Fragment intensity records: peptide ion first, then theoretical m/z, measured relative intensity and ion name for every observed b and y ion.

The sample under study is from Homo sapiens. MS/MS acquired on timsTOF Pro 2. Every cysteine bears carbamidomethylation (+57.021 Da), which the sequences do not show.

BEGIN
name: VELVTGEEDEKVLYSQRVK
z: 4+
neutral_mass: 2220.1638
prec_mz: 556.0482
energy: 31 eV
Mass, Relative intensity, annotation
229.118, 48, b2
309.190, 62, y5(2+)
342.202, 30, b3
402.282, 29, y3
447.264, 52, y7(2+)
496.798, 44, y8(2+)
530.341, 27, y4
560.846, 58, y9(2+)
615.298, 28, b11(2+)
617.373, 50, y5
625.367, 50, y10(2+)
682.880, 61, y11(2+)
721.375, 41, b13(2+)
747.402, 40, y12(2+)
780.436, 73, y6
811.923, 55, y13(2+)
840.434, 33, y14(2+)
890.957, 100, y15(2+)
893.520, 32, y7
910.452, 30, b16(2+)
940.492, 37, y16(2+)
992.589, 18, y8
1120.684, 34, y9
1249.726, 33, y10
END

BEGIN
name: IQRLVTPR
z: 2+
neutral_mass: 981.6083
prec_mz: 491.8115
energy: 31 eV
Mass, Relative intensity, annotation
242.150, 73, b2
373.219, 100, y3
472.288, 42, y4
511.335, 36, b4
585.372, 42, y5
610.404, 64, b5
711.451, 98, b6
741.473, 43, y6
808.504, 55, b7
END

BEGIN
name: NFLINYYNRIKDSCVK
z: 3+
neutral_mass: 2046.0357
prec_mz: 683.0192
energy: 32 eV
Mass, Relative intensity, annotation
262.119, 45, b2
375.203, 49, b3
406.212, 38, y3
425.229, 35, y7(2+)
488.287, 30, b4
493.244, 33, y4
602.330, 9, b5
608.271, 30, y5
641.832, 47, y10(2+)
720.393, 29, b11(2+)
723.364, 46, y11(2+)
736.366, 27, y6
765.393, 59, b6
780.385, 77, y12(2+)
836.927, 61, y13(2+)
849.450, 35, y7
893.469, 100, y14(2+)
967.004, 22, y15(2+)
1119.594, 26, y9
END

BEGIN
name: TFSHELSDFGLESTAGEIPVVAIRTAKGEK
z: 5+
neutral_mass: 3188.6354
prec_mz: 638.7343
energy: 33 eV
Mass, Relative intensity, annotation
249.123, 56, b2
461.272, 35, y4
536.827, 48, y10(2+)
561.249, 63, b10(2+)
586.362, 60, y11(2+)
602.257, 55, b5
617.791, 59, b11(2+)
634.888, 100, y12(2+)
682.312, 58, b12(2+)
691.430, 24, y13(2+)
715.341, 60, b6
755.951, 43, y14(2+)
784.462, 55, y15(2+)
819.981, 60, y16(2+)
917.400, 12, b8
973.579, 28, y9
1064.468, 27, b9
1072.647, 50, y10
1121.490, 52, b10
1171.716, 38, y11
1234.574, 27, b11
1268.769, 41, y12
1329.674, 23, b25(2+)
1363.616, 42, b12
END

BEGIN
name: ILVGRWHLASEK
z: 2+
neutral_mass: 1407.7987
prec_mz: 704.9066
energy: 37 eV
Mass, Relative intensity, annotation
227.175, 79, b2
326.244, 83, b3
383.265, 70, b4
539.366, 83, b5
684.367, 38, y6
870.447, 55, y7
975.589, 6, b8
1026.548, 51, y8
1083.569, 100, y9
1182.638, 38, y10
END

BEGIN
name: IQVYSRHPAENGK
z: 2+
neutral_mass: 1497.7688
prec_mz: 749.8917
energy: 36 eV
Mass, Relative intensity, annotation
318.177, 92, y3
615.310, 65, y6
884.474, 100, b7
981.526, 76, b8
1052.564, 53, b9
1158.565, 31, y10
1181.606, 56, b10
END

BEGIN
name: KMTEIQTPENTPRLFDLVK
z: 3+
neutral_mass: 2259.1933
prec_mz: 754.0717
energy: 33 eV
Mass, Relative intensity, annotation
260.143, 42, b2
601.848, 91, y10(2+)
603.317, 34, b5
714.896, 25, y12(2+)
765.420, 69, y13(2+)
829.449, 41, y14(2+)
832.423, 20, b7
885.991, 43, y15(2+)
951.475, 90, b16(2+)
987.599, 38, y8
1001.036, 74, y17(2+)
1008.017, 54, b17(2+)
1057.551, 49, b18(2+)
1066.556, 100, y18(2+)
END

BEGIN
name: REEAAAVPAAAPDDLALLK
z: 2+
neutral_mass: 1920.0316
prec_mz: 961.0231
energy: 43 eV
Mass, Relative intensity, annotation
557.402, 37, y5
628.305, 59, b6
727.373, 100, b7
966.500, 57, b10
1194.673, 82, y12
1364.644, 39, b14
1661.849, 38, b17
END